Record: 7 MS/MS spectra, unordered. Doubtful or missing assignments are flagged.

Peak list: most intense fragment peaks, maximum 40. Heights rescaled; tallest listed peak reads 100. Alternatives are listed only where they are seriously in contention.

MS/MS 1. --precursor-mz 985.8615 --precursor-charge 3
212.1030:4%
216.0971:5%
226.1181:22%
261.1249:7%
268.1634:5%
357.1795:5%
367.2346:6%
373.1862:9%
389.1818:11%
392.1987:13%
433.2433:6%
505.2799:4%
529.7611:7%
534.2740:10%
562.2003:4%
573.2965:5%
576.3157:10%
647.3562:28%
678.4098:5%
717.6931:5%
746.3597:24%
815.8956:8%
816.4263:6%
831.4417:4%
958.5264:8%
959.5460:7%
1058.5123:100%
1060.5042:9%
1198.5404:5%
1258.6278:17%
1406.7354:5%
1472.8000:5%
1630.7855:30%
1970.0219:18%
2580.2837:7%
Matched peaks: 433.2433 [y4] | 746.3597 [y7] | 1058.5123 [y10] | 529.7611 [y10^2] | 1258.6278 [y12] | 1630.7855 [y15] | 815.8956 [y15^2] | 1406.7354 [y26^2] | 534.2740 [b5] | 647.3562 [b6] | 958.5264 [b9] | 212.1030 [PN internal] | 216.0971 [NT internal] | 226.1181 [PQ internal] | 268.1634 [IPG internal] | 367.2346 [PGLV internal] | 373.1862 [PQF internal] | 392.1987 [PFF internal] | 505.2799 [PFFI internal]
Peptide call: AAPFFIPTIPGLVPQFSLPNTPSEAQSK selected as M+1
Conf.: very likely
Other contenders: none
Taxon: Danio rerio

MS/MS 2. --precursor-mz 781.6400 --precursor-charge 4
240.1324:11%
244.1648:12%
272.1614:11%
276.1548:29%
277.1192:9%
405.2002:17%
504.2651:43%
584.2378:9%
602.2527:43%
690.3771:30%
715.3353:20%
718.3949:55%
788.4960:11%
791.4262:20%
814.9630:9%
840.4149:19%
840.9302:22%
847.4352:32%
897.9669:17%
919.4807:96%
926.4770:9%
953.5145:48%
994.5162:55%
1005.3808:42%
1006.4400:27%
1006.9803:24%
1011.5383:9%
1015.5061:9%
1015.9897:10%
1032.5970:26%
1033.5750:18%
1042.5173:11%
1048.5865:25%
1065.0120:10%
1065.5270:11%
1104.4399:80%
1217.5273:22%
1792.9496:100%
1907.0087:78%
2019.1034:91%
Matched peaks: 276.1548 [y2] | 405.2002 [y3] | 504.2651 [y4] | 718.3949 [y6] | 847.4352 [y7] | 994.5162 [y8] | 840.4149 [y14^2] | 1792.9496 [y15] | 953.5145 [y16^2] | 2019.1034 [y17] | 1005.3808 [b9] | 1104.4399 [b10] | 1217.5273 [b11] | 1015.5061 [b18^2] | 1065.0120 [b19^2] | 1006.9803 [b18-NH3^2] | 277.1192 [FE internal]
Peptide call: AHFNM[Oxidation]DESGVLILDRVESVFETIVEEK selected as M+1
Conf.: very likely
Other contenders: none
Taxon: Danio rerio

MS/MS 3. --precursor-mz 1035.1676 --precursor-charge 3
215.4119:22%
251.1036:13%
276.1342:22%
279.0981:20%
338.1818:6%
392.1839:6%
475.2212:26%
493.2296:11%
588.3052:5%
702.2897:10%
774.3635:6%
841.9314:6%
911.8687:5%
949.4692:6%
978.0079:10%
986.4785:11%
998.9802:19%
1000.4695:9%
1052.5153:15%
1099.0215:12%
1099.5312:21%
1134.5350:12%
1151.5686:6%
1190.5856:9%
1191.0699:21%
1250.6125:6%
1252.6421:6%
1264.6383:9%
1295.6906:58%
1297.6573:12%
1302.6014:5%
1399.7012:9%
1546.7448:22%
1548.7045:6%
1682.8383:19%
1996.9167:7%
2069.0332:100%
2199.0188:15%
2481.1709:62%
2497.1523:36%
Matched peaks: 338.1818 [y2] | 986.4785 [y7] | 1295.6906 [y10] | 998.9802 [y17^2] | 1099.0215 [y19^2] | 2497.1523 [y21] | 279.0981 [b2] | 392.1839 [b3] | 493.2296 [b4] | 475.2212 [b4-H2O] | 588.3052 [b5-H2O] | 251.1036 [a2] | 1099.5312 [y19^2 iso1]
Peptide call: DYITINWEAPSC[Carbamidomethyl]DGGKPVLGYWIEYR selected as M+1
Conf.: very likely
Other contenders: none
Taxon: Danio rerio

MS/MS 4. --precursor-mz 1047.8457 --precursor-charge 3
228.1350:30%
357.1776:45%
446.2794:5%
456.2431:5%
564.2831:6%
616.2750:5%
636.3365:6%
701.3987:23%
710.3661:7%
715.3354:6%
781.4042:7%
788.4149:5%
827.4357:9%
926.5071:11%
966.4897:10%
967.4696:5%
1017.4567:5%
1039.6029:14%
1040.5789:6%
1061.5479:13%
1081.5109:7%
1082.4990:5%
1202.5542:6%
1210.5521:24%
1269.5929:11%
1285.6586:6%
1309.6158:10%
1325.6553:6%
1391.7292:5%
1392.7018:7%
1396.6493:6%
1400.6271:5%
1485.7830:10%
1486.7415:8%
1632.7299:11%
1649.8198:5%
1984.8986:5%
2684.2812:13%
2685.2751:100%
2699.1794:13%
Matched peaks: 710.3661 [y5] | 781.4042 [y6] | 966.4897 [y8] | 1081.5109 [y9] | 1210.5521 [y10] | 1309.6158 [y11] | 1396.6493 [y12] | 1485.7830 [b13]
Peptide call: IFNLLPVHSVSDYPYSVEDGQAC[Carbamidomethyl]LYVR
Conf.: likely
Other contenders: none

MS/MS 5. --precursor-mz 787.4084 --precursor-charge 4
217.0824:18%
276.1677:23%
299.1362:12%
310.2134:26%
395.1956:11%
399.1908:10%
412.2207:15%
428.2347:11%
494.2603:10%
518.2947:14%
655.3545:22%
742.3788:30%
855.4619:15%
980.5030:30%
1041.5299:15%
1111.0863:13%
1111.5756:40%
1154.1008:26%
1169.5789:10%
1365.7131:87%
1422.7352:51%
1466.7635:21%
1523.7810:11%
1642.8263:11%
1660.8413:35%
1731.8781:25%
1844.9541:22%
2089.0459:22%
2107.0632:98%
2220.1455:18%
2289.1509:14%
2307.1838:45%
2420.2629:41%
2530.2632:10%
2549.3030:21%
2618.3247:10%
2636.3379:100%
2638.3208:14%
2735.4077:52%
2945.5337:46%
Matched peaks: 276.1677 [y2] | 518.2947 [y4] | 655.3545 [y5] | 742.3788 [y6] | 855.4619 [y7] | 428.2347 [y7^2] | 1041.5299 [y9] | 1365.7131 [y13] | 1466.7635 [y14] | 1660.8413 [y15] | 1731.8781 [y16] | 1844.9541 [y17] | 980.5030 [y18^2] | 2107.0632 [y19] | 2220.1455 [y20] | 2307.1838 [y21] | 1154.1008 [y21^2] | 2420.2629 [y22] | 2549.3030 [y23] | 2636.3379 [y24] | 2735.4077 [y25] | 2945.5337 [y27] | 299.1362 [b3] | 412.2207 [b4] | 1642.8263 [y15-H2O] | 2289.1509 [y21-H2O] | 2618.3247 [y24-H2O] | 395.1956 [b4-NH3] | 494.2603 [b5-NH3] | 2089.0459 [b20-NH3] | 217.0824 [SE internal] | 310.2134 [PLV internal]
Peptide call: NSPLVSELSLFDIAH[Carbamidomethyl]TPGVAADLSHIETR
Conf.: likely
Other contenders: none

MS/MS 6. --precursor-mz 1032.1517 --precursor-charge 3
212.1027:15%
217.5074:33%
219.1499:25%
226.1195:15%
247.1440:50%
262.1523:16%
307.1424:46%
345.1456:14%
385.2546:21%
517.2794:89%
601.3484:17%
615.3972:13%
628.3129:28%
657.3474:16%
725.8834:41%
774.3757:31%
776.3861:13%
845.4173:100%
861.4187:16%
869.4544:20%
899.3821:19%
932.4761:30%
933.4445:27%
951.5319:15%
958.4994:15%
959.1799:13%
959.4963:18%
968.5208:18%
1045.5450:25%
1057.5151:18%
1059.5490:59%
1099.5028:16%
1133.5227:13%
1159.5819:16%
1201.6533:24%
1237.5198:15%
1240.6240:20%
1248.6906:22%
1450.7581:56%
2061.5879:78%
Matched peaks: 307.1424 [y2] | 517.2794 [y4] | 774.3757 [y6] | 845.4173 [y7] | 958.4994 [y8] | 1059.5490 [y9] | 933.4445 [y15^2] | 345.1456 [b3] | 899.3821 [b8] | 1099.5028 [b10] | 628.3129 [y5-NH3] | 212.1027 [b2-H2O] | 226.1195 [QP internal] | 959.4963 [y8 iso1]
Peptide call: TQDPDENVSLEAC[Carbamidomethyl]EFWLTLAEQPIC[Carbamidomethyl]K selected as M+1
Conf.: very likely
Other contenders: none
Taxon: Danio rerio

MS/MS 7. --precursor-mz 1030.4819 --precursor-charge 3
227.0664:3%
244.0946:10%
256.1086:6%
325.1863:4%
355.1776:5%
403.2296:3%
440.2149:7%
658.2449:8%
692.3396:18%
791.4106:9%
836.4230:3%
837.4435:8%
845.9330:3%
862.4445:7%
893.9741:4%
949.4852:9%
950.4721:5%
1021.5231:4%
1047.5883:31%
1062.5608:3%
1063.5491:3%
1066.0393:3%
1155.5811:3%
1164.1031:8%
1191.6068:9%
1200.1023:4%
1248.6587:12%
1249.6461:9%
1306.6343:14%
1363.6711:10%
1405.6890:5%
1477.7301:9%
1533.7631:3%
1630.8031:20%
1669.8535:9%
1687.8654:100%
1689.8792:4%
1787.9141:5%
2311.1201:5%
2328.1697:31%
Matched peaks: 692.3396 [y6] | 791.4106 [y7] | 862.4445 [y8] | 949.4852 [y9] | 1062.5608 [y10] | 1191.6068 [y11] | 1306.6343 [y12] | 1405.6890 [y13] | 1533.7631 [y15] | 1630.8031 [y16] | 244.0946 [b2] | 658.2449 [b6] | 227.0664 [b2-NH3] | 325.1863 [PGAV internal] | 440.2149 [PGAVD internal]
Peptide call: DQNDNAPVFGVM[Carbamidomethyl]NPGAVDELSAVGTEVMR
Conf.: long shot
Other contenders: none

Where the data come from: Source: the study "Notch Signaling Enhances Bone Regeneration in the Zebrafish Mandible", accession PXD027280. The origin of the sample is Danio rerio. Cleavage enzyme: trypsin. Which instrument? Q Exactive HF. The software merged each recognised isotope cluster into one peak at charge 1.